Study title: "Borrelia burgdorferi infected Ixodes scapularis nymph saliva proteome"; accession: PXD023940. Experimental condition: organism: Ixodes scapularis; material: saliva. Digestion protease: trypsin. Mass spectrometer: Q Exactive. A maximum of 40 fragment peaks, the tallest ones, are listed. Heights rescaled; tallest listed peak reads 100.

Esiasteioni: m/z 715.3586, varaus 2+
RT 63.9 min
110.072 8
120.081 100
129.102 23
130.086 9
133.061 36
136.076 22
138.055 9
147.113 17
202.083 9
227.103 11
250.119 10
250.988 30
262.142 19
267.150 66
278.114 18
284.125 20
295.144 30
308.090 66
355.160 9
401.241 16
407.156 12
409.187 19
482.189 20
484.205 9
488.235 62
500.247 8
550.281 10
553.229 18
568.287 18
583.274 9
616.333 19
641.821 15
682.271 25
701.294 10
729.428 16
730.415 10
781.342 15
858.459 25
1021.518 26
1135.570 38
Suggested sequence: FFNYEIKPEDK
ID confidence: probable
Close rivals: n/a
Modified residues: none
Chemical formula: C68H96N14O20
Explained intensity: 64%
Bond coverage: 9 of 10
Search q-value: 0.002
Peak annotations:
m/z 120.081: imm. F
m/z 129.102: y1-H2O
m/z 130.086: y1-NH3
m/z 136.076: imm. Y
m/z 147.113: y1
m/z 227.103: int(PE)
m/z 250.119: int(NY-CO)
m/z 262.142: y2
m/z 267.150: a2
m/z 278.114: int(NY)
m/z 295.144: b2
m/z 407.156: int(NYE)
m/z 409.187: b3
m/z 488.235: y4
m/z 568.287: y9++
m/z 616.333: y5
m/z 641.821: y10++
m/z 701.294: b5
m/z 729.428: y6
m/z 858.459: y7
m/z 1021.518: y8
m/z 1135.570: y9